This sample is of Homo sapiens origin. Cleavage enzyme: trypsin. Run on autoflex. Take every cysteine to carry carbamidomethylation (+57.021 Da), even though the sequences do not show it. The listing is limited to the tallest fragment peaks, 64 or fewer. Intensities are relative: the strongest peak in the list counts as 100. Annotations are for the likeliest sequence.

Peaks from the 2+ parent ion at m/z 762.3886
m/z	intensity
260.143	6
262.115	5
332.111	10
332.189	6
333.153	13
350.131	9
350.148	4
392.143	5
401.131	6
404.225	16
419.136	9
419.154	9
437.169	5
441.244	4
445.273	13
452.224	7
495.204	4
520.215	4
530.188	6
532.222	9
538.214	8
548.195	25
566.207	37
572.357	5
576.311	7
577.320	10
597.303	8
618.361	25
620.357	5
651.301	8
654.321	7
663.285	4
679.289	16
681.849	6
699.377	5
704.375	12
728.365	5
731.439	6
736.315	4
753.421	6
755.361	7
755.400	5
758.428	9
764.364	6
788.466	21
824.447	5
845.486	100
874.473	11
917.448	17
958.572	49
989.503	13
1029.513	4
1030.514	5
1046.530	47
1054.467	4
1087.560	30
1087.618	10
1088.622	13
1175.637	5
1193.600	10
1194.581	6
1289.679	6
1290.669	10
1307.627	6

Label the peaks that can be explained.
internal-DSE at 332.111, b3+ at 350.131, y3+ at 404.225, b4-H2O+ at 419.154, b4+ at 437.169, a5+ at 538.214, b5-H2O+ at 548.195, b5+ at 566.207, y5+ at 618.361, a6+ at 651.301, b6+ at 679.289, y6+ at 731.439, b7+ at 736.315, y7+ at 788.466, y8+ at 845.486, y9+ at 958.572, y10+ at 1087.618, y10+ M+1 at 1088.622, y12+ at 1289.679

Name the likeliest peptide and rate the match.
1) FSDSEIGGITIAWK (99%)

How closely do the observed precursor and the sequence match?
The error is -2.7 ppm relative to the theoretical m/z of 762.3907.

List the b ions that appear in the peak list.
b3, b4, b5, b6 and b7.